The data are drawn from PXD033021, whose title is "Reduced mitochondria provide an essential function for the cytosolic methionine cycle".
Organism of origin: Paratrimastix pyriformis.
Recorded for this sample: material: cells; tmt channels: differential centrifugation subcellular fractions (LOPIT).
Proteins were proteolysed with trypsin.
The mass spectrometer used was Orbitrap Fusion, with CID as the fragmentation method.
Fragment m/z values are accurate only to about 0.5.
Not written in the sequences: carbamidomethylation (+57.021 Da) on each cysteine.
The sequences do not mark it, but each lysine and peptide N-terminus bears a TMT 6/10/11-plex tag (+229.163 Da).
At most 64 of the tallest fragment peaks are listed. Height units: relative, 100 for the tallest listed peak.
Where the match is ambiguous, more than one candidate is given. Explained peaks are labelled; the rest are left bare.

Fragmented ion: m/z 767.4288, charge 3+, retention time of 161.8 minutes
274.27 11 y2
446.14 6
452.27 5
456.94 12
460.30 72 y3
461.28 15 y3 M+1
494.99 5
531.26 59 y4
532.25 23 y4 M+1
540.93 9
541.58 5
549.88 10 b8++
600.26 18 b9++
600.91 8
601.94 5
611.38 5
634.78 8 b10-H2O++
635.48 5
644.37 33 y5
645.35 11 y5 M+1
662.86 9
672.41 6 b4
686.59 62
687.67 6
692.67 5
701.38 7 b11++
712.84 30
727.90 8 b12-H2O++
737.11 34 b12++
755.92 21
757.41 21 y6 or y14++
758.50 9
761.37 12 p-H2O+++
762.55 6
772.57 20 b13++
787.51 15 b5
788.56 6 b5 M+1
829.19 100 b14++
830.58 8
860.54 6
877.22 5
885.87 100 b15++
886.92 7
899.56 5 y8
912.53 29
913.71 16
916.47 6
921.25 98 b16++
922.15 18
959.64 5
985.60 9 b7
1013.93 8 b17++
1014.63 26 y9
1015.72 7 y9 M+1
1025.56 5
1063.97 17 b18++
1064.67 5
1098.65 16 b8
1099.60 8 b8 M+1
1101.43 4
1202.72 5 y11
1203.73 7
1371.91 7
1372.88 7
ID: VIETDPTLTSDAALLAWVR - almost certain
Modifications: only the fixed ones
Monoisotopic mass: 2299.2627 Da
Precursor error: +0.8 ppm
Explained intensity: 70%
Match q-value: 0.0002
Protein: Calponin-homology (CH) domain-containing protein (PAPYR_3779, A0ABQ8ULJ0)
Position in protein: 122-140
Organism: Paratrimastix pyriformis
Observed mass: 2299.265 Da
Residues whose order the peaks leave open: V1-T4, P6-T7